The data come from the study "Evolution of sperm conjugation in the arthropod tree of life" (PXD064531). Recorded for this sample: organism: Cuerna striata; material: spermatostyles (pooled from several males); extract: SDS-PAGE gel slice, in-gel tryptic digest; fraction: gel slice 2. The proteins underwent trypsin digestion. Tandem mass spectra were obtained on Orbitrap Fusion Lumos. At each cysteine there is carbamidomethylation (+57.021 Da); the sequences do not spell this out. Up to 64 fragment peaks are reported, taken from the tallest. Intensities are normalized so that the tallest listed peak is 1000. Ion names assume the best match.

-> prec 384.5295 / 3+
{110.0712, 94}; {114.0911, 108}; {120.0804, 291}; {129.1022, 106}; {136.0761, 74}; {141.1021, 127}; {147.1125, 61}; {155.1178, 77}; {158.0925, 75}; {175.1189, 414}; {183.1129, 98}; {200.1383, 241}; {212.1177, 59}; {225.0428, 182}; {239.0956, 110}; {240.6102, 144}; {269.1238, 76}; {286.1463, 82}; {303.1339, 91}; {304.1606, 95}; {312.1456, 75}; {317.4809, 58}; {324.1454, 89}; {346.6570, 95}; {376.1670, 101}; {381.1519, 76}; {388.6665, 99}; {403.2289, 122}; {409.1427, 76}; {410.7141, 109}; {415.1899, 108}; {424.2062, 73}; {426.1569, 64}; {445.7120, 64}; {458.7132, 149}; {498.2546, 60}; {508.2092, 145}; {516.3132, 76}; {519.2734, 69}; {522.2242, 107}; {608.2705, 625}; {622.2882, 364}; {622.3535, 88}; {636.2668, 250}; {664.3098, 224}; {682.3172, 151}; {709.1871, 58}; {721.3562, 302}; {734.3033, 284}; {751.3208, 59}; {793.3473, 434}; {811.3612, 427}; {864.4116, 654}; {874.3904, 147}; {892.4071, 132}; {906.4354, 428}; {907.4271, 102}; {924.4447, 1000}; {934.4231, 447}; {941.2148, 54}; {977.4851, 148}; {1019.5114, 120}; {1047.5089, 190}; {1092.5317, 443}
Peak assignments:
175.1189: y1 +R
304.1606: y2 +E
403.2289: y3 +V
516.3132: y4 +L
811.3612: y6 +E[Cation:Ca]Q
924.4447: y7 +L
519.2734: y8++ +I
508.2092: b4
636.2668: b5 +Q
158.0925: y1-NH3
793.3473: y6-H2O
906.4354: y7-H2O
907.4271: y7-NH3
1019.5114: y8-H2O
200.1383: a2
608.2705: a5
522.2242: int. ILE[Cation:Ca]Q
Peptide: NILEQLVER, carrying a calcium ion in place of two protons (+37.947 Da) at an undetermined site
Match probability: 0.90
Observed mass: 1150.567 Da